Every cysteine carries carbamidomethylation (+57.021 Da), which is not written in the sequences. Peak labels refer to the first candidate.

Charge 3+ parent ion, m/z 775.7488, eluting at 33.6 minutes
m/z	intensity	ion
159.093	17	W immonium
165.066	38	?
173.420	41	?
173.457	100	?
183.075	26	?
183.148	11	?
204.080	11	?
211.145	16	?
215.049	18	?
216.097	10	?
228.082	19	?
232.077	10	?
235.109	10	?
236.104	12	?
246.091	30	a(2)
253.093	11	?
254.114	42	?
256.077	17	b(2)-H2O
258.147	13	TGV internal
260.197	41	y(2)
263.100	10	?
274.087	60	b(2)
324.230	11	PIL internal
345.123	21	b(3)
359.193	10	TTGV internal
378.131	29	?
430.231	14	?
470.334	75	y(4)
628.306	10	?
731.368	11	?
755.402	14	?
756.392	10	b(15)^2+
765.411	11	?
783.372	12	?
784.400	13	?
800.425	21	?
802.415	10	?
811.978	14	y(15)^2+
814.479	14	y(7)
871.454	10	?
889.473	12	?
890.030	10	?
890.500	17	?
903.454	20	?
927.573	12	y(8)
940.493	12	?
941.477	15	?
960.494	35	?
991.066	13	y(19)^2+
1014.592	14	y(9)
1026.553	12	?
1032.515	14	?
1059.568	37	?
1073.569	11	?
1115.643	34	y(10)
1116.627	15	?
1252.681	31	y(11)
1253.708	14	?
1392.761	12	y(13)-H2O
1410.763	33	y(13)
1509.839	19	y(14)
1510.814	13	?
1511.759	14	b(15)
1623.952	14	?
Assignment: [Acetyl]-ACATTGVIVSAHTSLGTWPILK
Match confidence: 85%
Other possibilities: other (confidence 15%)
Modifications: acetylation on the N-terminus; Chemical formula: C104H169N27O31S; Monoisotopic mass: 2324.2199 Da; Precursor error: +2.0 ppm; Intensity explained: 39%; Backbone bonds with an ion: 12 of 21; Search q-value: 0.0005; Taxon: Fusobacterium nucleatum; Observed mass: 2324.225 Da

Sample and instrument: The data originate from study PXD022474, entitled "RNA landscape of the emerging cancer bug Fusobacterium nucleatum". Organism of origin: Fusobacterium nucleatum subsp. nucleatum ATCC 23726. Sample conditions: strain: ATCC 23726. Proteins were proteolysed with trypsin. The fragmentation method was HCD, and the measurements were made on Orbitrap Fusion.